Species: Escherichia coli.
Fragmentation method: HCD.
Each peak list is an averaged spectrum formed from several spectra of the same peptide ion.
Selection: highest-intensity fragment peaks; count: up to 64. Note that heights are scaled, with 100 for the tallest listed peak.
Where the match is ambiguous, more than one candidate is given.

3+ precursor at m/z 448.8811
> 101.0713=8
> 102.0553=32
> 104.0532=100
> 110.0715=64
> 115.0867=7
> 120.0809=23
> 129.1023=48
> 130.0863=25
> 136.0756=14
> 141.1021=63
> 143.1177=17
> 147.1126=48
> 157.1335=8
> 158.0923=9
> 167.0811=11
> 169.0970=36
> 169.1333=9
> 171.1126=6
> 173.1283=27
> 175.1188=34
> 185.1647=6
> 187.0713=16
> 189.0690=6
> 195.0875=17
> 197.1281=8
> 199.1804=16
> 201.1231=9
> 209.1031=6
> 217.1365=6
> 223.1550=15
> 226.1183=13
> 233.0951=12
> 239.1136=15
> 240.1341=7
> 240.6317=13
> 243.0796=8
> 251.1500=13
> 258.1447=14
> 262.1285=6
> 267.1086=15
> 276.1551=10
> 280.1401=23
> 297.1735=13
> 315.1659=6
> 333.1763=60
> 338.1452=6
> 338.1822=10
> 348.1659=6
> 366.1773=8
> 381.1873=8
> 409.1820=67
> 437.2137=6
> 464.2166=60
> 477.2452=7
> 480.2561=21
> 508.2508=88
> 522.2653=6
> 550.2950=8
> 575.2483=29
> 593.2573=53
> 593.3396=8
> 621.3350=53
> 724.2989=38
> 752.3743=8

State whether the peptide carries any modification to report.
No modifications to list.

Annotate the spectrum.
| m/z | ion |
|---|---|
| 147.1126 | y1 |
| 276.1551 | y2 |
| 333.1763 | y3 |
| 464.2166 | y4 |
| 593.2573 | y5 |
| 724.2989 | y6 |
| 280.1401 | b3 |
| 409.1820 | b4 |
| 508.2508 | b5 |
| 621.3350 | b6 |
| 752.3743 | b7 |
| 129.1023 | y1-H2O |
| 130.0863 | y1-NH3 |
| 258.1447 | y2-H2O |
| 315.1659 | y3-H2O |
| 575.2483 | y5-H2O |
| 262.1285 | b3-H2O |
| 115.0867 | a2 |
| 381.1873 | a4 |
| 480.2561 | a5 |
| 593.3396 | a6 |
| 187.0713 | int. GE |
| 189.0690 | int. MG |
| 209.1031 | int. AH |
| 239.1136 | int. HE-CO |
| 267.1086 | int. HE |
| 338.1452 | int. AHE |
| 348.1659 | int. HEV-H2O |
| 366.1773 | int. HEV |
| 437.2137 | int. AHEV |
| 102.0553 | E immonium |
| 104.0532 | M immonium |
| 110.0715 | H immonium |

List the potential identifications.
AAHEVLMEMGEK
Confidence: 0.99

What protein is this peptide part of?
Exopolyphosphatase (ppx, P0AFL6), residues 222 to 233.

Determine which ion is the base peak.
Ion: M immonium. m/z: 104.0532. Corresponds to the immonium ion of methionine.

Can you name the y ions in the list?
y1, y2, y3, y4, y5 and y6.